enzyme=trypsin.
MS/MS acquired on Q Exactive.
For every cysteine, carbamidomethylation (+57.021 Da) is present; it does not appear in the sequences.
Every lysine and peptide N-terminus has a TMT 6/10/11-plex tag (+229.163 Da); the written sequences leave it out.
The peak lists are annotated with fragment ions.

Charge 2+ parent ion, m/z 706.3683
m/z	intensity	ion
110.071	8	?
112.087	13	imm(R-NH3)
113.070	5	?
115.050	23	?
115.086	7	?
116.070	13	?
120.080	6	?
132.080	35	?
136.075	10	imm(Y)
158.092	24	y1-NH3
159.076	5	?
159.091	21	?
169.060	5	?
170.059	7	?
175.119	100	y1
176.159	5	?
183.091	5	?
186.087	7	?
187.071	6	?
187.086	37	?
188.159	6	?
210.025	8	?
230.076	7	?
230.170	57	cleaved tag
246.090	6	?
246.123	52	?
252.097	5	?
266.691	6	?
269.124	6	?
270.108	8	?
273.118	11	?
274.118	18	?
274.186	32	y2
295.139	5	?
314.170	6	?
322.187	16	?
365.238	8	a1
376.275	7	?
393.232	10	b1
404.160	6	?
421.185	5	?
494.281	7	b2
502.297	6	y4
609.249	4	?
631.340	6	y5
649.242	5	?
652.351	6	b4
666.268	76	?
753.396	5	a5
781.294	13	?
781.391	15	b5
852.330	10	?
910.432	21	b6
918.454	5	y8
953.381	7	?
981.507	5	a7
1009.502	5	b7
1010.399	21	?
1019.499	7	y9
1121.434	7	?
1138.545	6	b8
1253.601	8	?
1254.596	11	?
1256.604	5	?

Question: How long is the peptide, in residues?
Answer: A total of 10 residues.

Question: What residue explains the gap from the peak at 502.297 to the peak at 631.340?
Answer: Peak-to-peak difference 129.043; matches glutamate (E), residue mass 129.043.

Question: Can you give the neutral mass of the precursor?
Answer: 1410.722 Da. Working: subtract the proton mass 1.00728 from the m/z, then multiply by 2.

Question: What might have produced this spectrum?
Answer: YTTGEEVEVR - high

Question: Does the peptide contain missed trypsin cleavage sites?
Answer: No, none.

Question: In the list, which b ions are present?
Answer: b1, b2, b4, b5, b6, b7 and b8.